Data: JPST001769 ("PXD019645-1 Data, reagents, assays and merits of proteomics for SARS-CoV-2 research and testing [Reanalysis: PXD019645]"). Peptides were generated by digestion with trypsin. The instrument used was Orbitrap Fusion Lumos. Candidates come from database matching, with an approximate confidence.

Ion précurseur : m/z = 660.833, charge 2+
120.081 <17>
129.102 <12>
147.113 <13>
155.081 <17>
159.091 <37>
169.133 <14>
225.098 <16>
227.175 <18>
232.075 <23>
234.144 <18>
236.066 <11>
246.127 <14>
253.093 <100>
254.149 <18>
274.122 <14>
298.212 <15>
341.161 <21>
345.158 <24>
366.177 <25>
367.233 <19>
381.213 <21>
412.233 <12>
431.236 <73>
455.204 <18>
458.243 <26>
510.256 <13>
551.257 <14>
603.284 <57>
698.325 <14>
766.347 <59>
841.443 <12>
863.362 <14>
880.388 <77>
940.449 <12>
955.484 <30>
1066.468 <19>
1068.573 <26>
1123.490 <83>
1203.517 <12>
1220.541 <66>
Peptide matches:
1. DHLNAFLEFSK, almost certain
Chemical formula: C61H89N15O18
Matched intensity: 31%
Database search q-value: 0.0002
Measured neutral mass: 1319.651 Da
Peak labels:
253.09 → b2
955.48 → y8
1068.57 → y9
366.18 → b3
381.21 → y3
234.14 → y2
120.08 → F immonium
225.10 → a2
551.26 → b5
698.33 → b6
510.26 → y4
147.11 → y1
129.10 → y1-H2O
841.44 → y7
940.45 → b8